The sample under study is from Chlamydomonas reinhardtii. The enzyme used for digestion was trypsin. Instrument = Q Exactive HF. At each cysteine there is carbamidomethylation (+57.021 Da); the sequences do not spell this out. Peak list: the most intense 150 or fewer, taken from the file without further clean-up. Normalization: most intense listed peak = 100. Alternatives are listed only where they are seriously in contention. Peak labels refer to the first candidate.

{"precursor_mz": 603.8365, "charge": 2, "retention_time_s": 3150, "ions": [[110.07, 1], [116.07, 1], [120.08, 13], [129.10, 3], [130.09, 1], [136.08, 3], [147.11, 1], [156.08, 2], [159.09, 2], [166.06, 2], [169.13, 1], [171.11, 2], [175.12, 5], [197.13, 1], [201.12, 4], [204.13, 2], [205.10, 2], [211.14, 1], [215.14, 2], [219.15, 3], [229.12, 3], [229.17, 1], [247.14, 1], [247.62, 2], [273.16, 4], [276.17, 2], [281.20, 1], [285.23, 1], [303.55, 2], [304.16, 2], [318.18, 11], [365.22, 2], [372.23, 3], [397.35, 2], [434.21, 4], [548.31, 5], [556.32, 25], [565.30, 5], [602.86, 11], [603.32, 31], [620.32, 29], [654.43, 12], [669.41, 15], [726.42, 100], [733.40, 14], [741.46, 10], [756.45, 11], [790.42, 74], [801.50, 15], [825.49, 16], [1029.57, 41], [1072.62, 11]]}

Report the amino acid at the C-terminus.
R, arginine.

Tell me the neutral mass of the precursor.
Neutral mass = 2 × (m/z − 1.00728) = 1205.658 Da.

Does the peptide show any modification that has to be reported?
Yes: oxidation on M9.

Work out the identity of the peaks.
y1: 175.12
y6: 620.32
y7: 733.40
y8: 790.42
b2: 171.11
b3: 318.18
y6-CH4SO: 556.32
y8-CH4SO: 726.42
y9-CH4SO: 825.49
int GFV: 304.16
imm. F: 120.08

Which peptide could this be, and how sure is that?
IGFVGLGAM(ox)GLR [secure, 99%]

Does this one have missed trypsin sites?
There are none.

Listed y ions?
y1, y6, y7 and y8.

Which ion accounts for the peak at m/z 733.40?
That peak, m/z 733.40, is y7: the last 7 residues (LGAMGLR), charge 1+.

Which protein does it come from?
3-hydroxyisobutyrate dehydrogenase (CHLRE_14g630859v5, A0A2K3CYQ5), residues 23 to 34.